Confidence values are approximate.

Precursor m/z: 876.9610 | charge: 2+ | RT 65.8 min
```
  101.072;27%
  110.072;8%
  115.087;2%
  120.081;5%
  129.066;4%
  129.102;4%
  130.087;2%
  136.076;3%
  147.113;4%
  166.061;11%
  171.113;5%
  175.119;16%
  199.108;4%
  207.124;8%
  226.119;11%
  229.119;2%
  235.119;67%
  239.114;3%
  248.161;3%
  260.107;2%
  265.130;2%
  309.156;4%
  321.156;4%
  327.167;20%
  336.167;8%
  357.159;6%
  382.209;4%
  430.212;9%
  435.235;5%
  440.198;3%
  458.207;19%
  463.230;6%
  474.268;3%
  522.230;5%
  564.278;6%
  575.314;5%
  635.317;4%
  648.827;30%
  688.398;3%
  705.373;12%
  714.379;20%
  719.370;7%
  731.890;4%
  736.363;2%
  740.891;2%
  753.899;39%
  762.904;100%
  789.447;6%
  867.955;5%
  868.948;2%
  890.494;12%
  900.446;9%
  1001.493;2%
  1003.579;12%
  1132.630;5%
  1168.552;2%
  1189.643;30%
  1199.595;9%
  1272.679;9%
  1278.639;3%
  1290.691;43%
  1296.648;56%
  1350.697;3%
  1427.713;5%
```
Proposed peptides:
1) LDPHTGELTTLTALDR, confident
Calculated monoisotopic mass: 1751.9054 Da; Error: +1.2 ppm; Share of listed intensity explained: 60%; Observed mass: 1751.907 Da; Residues the ladder does not order: L1-D2, L14-D15
Annotation: 175.12 is y(1)+, 474.27 is y(4)+, 575.31 is y(5)+, 688.40 is y(6)+, 789.45 is y(7)+, 890.49 is y(8)+, 1003.58 is y(9)+, 1132.63 is y(10)+, 1189.64 is y(11)+, 1290.69 is y(12)+, 714.38 is y(13)++, 762.90 is y(14)++, 229.12 is b(2)+, 463.23 is b(4)+, 564.28 is b(5)+, 1350.70 is b(13)+, 1272.68 is y(12)-H2O+, 705.37 is y(13)-H2O++, 753.90 is y(14)-H2O++, 435.24 is a(4)+, 867.96 is precursor-H2O++, 207.12 is PH-CO internal, 235.12 is PH internal, 239.11 is HT internal, 336.17 is PHT internal, 522.23 is PHTGE internal, 635.32 is PHTGEL internal, 110.07 is imm H

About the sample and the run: Taxonomy: Homo sapiens. Cleavage enzyme: trypsin. MS/MS fragmentation: HCD.